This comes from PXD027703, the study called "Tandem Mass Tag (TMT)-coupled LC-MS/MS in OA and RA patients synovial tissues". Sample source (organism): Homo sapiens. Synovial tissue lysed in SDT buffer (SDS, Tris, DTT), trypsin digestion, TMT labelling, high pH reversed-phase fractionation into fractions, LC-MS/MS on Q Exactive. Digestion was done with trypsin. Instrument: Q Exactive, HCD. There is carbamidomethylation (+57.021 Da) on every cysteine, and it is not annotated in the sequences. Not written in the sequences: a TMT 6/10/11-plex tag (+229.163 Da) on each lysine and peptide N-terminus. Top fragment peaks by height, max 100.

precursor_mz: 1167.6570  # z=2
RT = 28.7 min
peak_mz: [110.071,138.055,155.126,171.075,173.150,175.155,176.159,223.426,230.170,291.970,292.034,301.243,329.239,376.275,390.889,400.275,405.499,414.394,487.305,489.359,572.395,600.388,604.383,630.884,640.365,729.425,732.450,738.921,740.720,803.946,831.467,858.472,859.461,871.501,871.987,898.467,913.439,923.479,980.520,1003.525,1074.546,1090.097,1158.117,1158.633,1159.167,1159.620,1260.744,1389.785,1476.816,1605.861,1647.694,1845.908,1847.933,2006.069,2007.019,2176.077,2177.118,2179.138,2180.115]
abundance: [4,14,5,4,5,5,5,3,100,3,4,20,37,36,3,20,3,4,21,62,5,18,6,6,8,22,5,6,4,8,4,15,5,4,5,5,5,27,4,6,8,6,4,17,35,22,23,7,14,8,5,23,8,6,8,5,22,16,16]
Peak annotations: 376.275 -> y1 +K | 489.359 -> y2 +L | 604.383 -> y3 +D | 732.450 -> y4 +Q | 1260.744 -> y7 +GNK | 630.884 -> y7 2+ | 1389.785 -> y8 +E | 1476.816 -> y9 +S | 738.921 -> y9 2+ | 1605.861 -> y10 +E | 2006.069 -> y14 | 1003.525 -> y14 2+ | 329.239 -> b1 +V | 400.275 -> b2 +A | 487.305 -> b3 +S | 600.388 -> b4 +L | 729.425 -> b5 +E | 858.472 -> b6 +E | 1074.546 -> b8 +SE | 923.479 -> b13 2+ | 859.461 -> y11-NH3 2+ | 301.243 -> a1 | 572.395 -> a4 | 1158.633 -> prec-H2O 2+ | 230.170 -> cleaved tag
Likeliest peptide: VASLEESEGNKQDLK
P(correct): 99%
Modified residues: only the fixed ones; Formula: C92[13C]12H175N22[15N]3O34; Monoisotopic mass: 2333.3047 Da; Share of listed intensity explained: 64%; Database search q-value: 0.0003; Protein match: Cytoskeleton-associated protein 4 (CKAP4, Q07065); Residues: 273-287; Species: Homo sapiens; Neutral mass: 2333.299 Da; Order not fixed by the main ion series: G9-K11